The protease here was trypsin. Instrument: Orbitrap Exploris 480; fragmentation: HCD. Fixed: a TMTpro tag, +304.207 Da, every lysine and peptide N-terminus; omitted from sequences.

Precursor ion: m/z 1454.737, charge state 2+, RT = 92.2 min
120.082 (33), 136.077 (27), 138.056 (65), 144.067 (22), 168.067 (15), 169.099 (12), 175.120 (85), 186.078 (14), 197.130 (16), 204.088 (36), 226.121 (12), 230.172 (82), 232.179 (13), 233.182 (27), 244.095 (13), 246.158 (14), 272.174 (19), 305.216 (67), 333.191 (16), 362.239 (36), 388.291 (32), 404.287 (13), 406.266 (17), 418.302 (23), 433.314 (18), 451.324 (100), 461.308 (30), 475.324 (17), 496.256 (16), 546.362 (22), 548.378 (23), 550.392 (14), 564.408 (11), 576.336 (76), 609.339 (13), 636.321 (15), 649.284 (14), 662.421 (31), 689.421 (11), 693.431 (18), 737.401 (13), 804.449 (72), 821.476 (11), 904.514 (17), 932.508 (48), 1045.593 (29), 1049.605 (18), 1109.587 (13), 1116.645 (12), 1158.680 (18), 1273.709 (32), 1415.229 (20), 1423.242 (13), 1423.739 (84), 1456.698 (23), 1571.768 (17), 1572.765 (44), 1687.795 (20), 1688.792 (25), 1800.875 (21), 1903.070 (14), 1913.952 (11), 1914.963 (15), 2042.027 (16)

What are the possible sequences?
* GVDLDQLLDM(ox)SYEQLMQLYSAR: 98%

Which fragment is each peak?
ion	m/z
y1	175.120
y2	246.158
y3	333.191
y4	496.256
y5	609.339
y6	737.401
y9	1109.587
b1	362.239
b2	461.308
b3	576.336
b4	689.421
b5	804.449
b6	932.508
b7	1045.593
b8	1158.680
b9	1273.709
y13-CH4SO	1571.768
a2	433.314
a6	904.514
immonium Y	136.077
whole tag	305.216

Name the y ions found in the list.
y1, y2, y3, y4, y5, y6 and y9.